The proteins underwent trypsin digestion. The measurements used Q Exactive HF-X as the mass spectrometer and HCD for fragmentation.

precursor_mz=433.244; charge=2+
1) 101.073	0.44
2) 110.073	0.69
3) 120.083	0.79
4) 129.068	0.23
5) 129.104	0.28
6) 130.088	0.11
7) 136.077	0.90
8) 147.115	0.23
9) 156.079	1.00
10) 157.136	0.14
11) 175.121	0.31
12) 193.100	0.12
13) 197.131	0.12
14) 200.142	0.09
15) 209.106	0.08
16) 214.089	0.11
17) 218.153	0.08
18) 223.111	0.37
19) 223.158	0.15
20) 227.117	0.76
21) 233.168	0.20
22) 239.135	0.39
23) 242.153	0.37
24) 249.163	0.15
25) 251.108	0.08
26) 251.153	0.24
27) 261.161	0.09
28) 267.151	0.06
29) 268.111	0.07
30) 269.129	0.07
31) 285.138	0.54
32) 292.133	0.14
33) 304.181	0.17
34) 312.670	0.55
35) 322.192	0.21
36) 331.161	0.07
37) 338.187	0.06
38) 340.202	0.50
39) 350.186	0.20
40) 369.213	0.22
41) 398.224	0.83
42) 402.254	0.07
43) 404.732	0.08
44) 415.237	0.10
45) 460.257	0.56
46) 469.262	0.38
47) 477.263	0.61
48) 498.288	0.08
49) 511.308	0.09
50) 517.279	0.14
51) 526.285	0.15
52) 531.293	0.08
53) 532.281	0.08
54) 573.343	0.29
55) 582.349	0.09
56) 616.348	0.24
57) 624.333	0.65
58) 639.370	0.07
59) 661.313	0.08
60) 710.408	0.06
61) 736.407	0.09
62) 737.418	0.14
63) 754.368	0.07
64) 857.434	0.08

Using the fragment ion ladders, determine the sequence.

Since the precursor at m/z 433.244 has charge 2+, its neutral mass is 864.473 Da.

y series, C-terminal end first, starting from the mass of water plus a proton (19.018):
y1 156.079: +137.061 = H
y2 227.117: +71.038 = A
y3 340.202: +113.085 = L/I
y4 477.263: +137.061 = H
y5 624.333: +147.070 = F
y6 737.418: +113.085 = L/I
What remains between the final y ion and the whole peptide (MH+)? 128.06 = a gap, perhaps Q, or A + G

From the N-terminus, the b series, with one proton (1.007) as its origin:
b(n) 129.068: +128.061 = a gap, perhaps Q, or A + G
b(n) 242.153: +113.085 = L/I
b(n) 526.285: +284.132 = a gap, perhaps F + H
b(n) 639.370: +113.085 = L/I
b(n) 710.408: +71.038 = A
(MH+ - H2O) less the final b ion: 137.06 = H

Result: [128.061]LFHLAH, incomplete where a mass is shown. L = Leu or Ile.

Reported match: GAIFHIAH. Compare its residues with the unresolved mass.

128.061: GA, 128.059 by calculation
Calculated mass 864.461 Da; observed 864.473 Da.

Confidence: near certain
Assignments:
m/z 101.073: a2
m/z 110.073: imm(H)
m/z 120.083: imm(F)
m/z 129.068: b2
m/z 156.079: y1
m/z 209.106: y2-18
m/z 223.158: int HI-28
m/z 227.117: y2
m/z 233.168: int IF-28
m/z 239.135: y4(2+)
m/z 242.153: b3
m/z 251.153: int HI
m/z 261.161: int IF
m/z 285.138: int FH
m/z 312.670: y5(2+)
m/z 322.192: y3-18
m/z 340.202: y3
m/z 369.213: y6(2+)
m/z 398.224: int IFH
m/z 404.732: y7(2+)
m/z 469.262: int AIFH
m/z 477.263: y4
m/z 498.288: a5
m/z 511.308: int IFHI
m/z 526.285: b5
m/z 624.333: y5
m/z 639.370: b6
m/z 710.408: b7
m/z 737.418: y6